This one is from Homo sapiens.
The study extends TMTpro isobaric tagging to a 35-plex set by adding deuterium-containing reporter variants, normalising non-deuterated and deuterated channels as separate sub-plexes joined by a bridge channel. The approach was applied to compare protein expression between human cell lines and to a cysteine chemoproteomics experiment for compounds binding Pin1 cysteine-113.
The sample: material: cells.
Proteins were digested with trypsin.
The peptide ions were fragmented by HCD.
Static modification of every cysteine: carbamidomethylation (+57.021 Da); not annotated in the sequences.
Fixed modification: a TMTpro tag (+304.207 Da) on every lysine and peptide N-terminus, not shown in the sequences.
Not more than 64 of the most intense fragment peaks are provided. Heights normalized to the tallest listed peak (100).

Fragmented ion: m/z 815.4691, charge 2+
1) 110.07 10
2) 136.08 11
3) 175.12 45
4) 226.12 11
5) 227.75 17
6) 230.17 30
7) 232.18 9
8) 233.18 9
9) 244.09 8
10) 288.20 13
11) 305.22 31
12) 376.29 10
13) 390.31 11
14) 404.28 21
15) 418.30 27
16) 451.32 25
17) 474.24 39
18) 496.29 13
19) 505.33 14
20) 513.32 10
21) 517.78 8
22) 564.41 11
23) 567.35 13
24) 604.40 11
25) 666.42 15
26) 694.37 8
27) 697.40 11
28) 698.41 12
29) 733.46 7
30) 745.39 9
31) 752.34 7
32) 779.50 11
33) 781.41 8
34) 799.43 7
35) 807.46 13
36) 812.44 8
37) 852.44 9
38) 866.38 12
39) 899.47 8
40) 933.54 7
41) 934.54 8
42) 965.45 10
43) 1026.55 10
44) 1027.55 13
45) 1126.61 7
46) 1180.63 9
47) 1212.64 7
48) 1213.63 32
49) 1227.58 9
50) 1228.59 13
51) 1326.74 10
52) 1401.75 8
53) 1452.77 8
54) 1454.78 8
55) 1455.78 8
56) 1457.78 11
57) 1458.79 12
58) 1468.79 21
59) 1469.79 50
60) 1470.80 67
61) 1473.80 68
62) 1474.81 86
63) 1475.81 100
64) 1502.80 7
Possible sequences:
1. LSVQSNPSPQLR, 0.99
Mods: only the fixed ones
Elemental formula: C64[13C]7H121N19[15N]2O22
Calculated mass: 1628.9171 Da
Mass error: +4.0 ppm
Explained intensity: 19%
Bonds covered: 7 of 11
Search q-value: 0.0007
Ion assignments: y1 175.12; y2 288.20; whole tag 305.22; a1 390.31; b1 418.30; y4-NH3 496.29; b2 505.33; y4 513.32; b3 604.40; y6 697.40; b6 933.54; b6 iso1 934.54; y9 1026.55; y11 1212.64